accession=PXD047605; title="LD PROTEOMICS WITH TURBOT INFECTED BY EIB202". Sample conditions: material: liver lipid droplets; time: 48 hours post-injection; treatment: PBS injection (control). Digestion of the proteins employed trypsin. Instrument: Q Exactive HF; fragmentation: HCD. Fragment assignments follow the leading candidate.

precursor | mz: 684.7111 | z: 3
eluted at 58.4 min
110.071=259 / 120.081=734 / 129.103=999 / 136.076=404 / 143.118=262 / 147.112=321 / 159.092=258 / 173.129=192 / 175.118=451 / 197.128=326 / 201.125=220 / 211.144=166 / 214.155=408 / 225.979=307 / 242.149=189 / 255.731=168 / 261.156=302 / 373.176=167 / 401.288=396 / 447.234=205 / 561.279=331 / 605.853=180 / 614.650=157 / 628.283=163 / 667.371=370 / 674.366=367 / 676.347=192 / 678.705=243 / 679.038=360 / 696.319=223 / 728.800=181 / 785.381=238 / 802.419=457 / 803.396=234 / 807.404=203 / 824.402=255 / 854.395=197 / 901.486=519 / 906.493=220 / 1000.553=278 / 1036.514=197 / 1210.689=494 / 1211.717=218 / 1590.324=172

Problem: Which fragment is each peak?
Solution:
y1-H2O 129.103
y1 147.112
imm(W) 159.092
internal PL 211.144
a2 214.155
b2 242.149
y2 261.156
y3 447.234
y4 561.279
y10^2 605.853
y5 674.366
precursor-H2O^3 678.705
precursor-NH3^3 679.038
b6-H2O 696.319
y6-NH3 785.381
y6 802.419
b7-H2O 824.402
y7 901.486
y8 1000.553
y10 1210.689

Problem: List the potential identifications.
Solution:
1. QLDLDEKPLVVQLNWNK (firm)

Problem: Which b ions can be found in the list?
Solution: b2.

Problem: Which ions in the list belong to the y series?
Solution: y1, y2, y3, y4, y5, y6, y7, y8 and y10.

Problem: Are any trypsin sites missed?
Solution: Count: 0.

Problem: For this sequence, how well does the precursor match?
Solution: Error in ppm: +3.1 (calculated m/z 684.7090).